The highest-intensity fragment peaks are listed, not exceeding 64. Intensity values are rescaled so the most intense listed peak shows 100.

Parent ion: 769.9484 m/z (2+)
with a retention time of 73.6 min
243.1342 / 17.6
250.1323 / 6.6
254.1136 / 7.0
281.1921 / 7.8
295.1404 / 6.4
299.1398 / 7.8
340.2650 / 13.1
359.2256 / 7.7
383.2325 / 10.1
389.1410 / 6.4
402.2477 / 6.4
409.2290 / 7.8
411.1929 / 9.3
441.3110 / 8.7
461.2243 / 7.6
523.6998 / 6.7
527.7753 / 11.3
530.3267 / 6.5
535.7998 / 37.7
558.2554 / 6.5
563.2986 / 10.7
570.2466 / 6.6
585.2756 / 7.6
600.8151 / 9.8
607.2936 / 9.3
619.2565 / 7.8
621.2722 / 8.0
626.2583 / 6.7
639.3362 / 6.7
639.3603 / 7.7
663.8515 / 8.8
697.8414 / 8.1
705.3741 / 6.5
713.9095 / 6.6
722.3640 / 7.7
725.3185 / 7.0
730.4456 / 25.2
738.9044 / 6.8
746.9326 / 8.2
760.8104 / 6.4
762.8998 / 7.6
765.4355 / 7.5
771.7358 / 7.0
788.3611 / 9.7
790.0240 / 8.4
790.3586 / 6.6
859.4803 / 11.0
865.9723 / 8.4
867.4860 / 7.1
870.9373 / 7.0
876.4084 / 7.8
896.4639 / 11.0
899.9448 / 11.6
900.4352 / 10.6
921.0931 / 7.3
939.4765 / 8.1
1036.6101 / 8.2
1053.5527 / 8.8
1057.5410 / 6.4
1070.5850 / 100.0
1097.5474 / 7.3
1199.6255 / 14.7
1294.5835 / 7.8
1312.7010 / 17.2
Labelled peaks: {"y9": 1070.5850, "y9 2+": 535.7998, "y6": 730.4456, "y11": 1312.7010, "y10": 1199.6255, "b3": 340.2650, "b8": 896.4639, "y9-NH3": 1053.5527, "y4": 530.3267}
Interpretation: LIIEPDQSIEIIR
ID confidence: 0.99
Competing matches: none
Modified residues: none
Elemental formula: C69H119N17O22
Monoisotopic mass: 1537.8716 Da
Precursor mass error: +6.9 ppm
Cleavages seen: 6 of 12
Precursor neutral mass: 1537.882 Da
Residues the ladder does not order: P5-Q7, E10-R13

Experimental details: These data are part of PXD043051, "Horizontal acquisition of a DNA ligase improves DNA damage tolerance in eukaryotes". The sample originates from Adineta vaga. Cleaved with trypsin. MS used: timsTOF Pro.